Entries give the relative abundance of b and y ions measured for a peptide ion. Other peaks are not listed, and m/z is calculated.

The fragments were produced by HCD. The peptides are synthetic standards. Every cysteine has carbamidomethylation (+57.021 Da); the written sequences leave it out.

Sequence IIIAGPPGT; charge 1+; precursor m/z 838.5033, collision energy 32
177.087; 1 "y2"
227.175; 9 "b2"
274.140; 13 "y3"
340.259; 5 "b3"
371.193; 100 "y4"
411.297; 1 "b4"
428.214; 20 "y5"
468.318; 2 "b5"
499.251; 5 "y6"
565.371; 2 "b6"
612.335; 3 "y7"
662.424; 1 "b7"
719.445; 1 "b8"
725.419; 1 "y8"

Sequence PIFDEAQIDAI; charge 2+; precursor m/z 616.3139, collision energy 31
132.102; 75 "y1"
203.139; 60 "y2"
211.144; 15 "b2"
358.213; 23 "b3"
473.239; 36 "b4"
559.309; 14 "y5"
602.282; 43 "b5"
673.319; 56 "b6"
801.378; 100 "b7"
914.462; 14 "b8"
1029.489; 30 "b9"

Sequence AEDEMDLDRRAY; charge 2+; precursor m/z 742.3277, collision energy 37
182.081; 13 "y1"
201.087; 67 "b2"
253.118; 5 "y2"
316.114; 69 "b3"
397.219; 100 "y6^2"
409.219; 27 "y3"
445.157; 23 "b4"
454.733; 9 "y7^2"
520.253; 27 "y8^2"
565.320; 52 "y4"
576.197; 2 "b5"
584.774; 56 "y9^2"
616.272; 14 "b10^2"
642.288; 20 "y10^2"
651.791; 4 "b11^2"
680.347; 2 "y5"
691.224; 5 "b6"
706.809; 4 "y11^2"
793.432; 3 "y6"
908.458; 1 "y7"
919.335; 2 "b8"
1075.436; 2 "b9"
1231.537; 1 "b10"

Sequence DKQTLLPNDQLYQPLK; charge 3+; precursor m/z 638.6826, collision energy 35
147.113; 24 "y1"
244.129; 8 "b2"
260.197; 11 "y2"
324.689; 1 "y5^2"
357.250; 100 "y3"
372.188; 10 "b3"
398.732; 1 "b7^2"
473.235; 12 "b4"
485.308; 8 "y4"
586.320; 30 "b5"
608.322; 28 "y10^2"
648.372; 37 "y5"
664.864; 3 "y11^2"
699.404; 35 "b6"
761.456; 26 "y6"
796.456; 1 "b7"
889.514; 7 "y7"
910.499; 1 "b8"
1004.541; 13 "y8"
1025.526; 2 "b9"
1118.584; 12 "y9"
1153.585; 3 "b10"
1215.637; 7 "y10"

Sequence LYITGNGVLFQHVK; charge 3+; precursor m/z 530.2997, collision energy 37
147.113; 16 "y1"
246.181; 19 "y2"
277.155; 77 "b2"
329.687; 4 "y5^2"
383.240; 63 "y3"
386.229; 7 "y6^2"
390.239; 4 "b3"
435.763; 2 "y7^2"
464.274; 6 "y8^2"
491.286; 3 "b4"
511.299; 30 "y4"
521.296; 5 "y9^2"
548.308; 2 "b5"
549.806; 6 "y10^2"
600.330; 14 "y11^2"
656.872; 2 "y12^2"
658.367; 78 "y5"
662.351; 2 "b6"
719.372; 4 "b7"
771.451; 100 "y6"
870.520; 13 "y7"
927.541; 28 "y8"
1041.584; 9 "y9"
1098.605; 28 "y10"
1199.653; 20 "y11"
1312.737; 1 "y12"

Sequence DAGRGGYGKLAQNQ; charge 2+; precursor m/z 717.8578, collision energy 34
147.076; 66 "y1"
187.071; 12 "b2"
244.093; 64 "b3"
261.119; 73 "y2"
389.178; 17 "y3"
400.194; 24 "b4"
431.712; 16 "b9^2"
460.215; 14 "y4"
488.254; 33 "b10^2"
514.237; 17 "b6"
523.773; 38 "b11^2"
573.299; 9 "y5"
587.802; 57 "b12^2"
596.315; 7 "y11^2"
644.823; 39 "b13^2"
660.344; 28 "y13^2"
677.300; 34 "b7"
734.322; 57 "b8"
758.416; 8 "y7"
862.417; 100 "b9"
975.501; 61 "b10"
1046.538; 64 "b11"
1174.596; 33 "b12"

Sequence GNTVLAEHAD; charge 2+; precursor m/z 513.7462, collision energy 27
134.045; 11 "y1"
172.072; 22 "b2"
205.082; 7 "y2"
273.119; 26 "b3"
328.156; 40 "y6^2"
342.141; 19 "y3"
372.188; 12 "b4"
471.183; 11 "y4"
485.272; 7 "b5"
542.221; 39 "y5"
655.305; 100 "y6"
754.373; 30 "y7"
855.421; 12 "y8"

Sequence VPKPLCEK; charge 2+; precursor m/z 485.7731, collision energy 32
147.113; 4 "y1"
197.128; 8 "b2"
276.155; 1 "y2"
323.665; 3 "y5^2"
325.223; 4 "b3"
387.713; 10 "y6^2"
436.186; 5 "y3"
436.239; 50 "y7^2"
549.270; 3 "y4"
646.323; 100 "y5"
695.391; 1 "b6"
774.418; 18 "y6"
824.433; 1 "b7"
871.471; 14 "y7"

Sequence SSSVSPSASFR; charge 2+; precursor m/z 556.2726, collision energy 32
175.071; 10 "b2"
175.119; 3 "y1"
262.103; 7 "b3"
322.187; 1 "y2"
332.674; 14 "y6^2"
361.172; 4 "b4"
376.190; 8 "y7^2"
409.219; 3 "y3"
425.725; 1 "y8^2"
448.204; 4 "b5"
469.241; 1 "y9^2"
480.257; 3 "y4"
512.757; 1 "y10^2"
545.257; 1 "b6"
567.289; 8 "y5"
664.341; 92 "y6"
751.373; 100 "y7"
850.442; 16 "y8"
937.474; 15 "y9"
1024.506; 1 "y10"

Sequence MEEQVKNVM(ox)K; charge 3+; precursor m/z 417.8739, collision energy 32
147.113; 100 "y1"
261.090; 29 "b2"
294.148; 48 "y2"
318.181; 14 "y5^2"
367.715; 7 "y6^2"
393.217; 17 "y3"
431.744; 6 "y7^2"
496.266; 29 "y8^2"
507.260; 47 "y4"
560.787; 48 "y9^2"
635.354; 48 "y5"
734.423; 32 "y6"
862.482; 8 "y7"

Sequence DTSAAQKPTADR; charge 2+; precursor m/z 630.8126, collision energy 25
175.119; 37 "y1"
217.082; 5 "b2"
375.151; 18 "b4"
408.222; 3 "y7^2"
443.741; 16 "y8^2"
446.188; 29 "b5"
479.259; 24 "y9^2"
522.775; 46 "y10^2"
559.283; 100 "y5"
573.299; 78 "y11^2"
574.247; 23 "b6"
687.378; 44 "y6"
702.342; 9 "b7"
815.437; 43 "y7"
886.474; 28 "y8"
957.511; 8 "y9"
1044.543; 11 "y10"
1086.506; 23 "b11"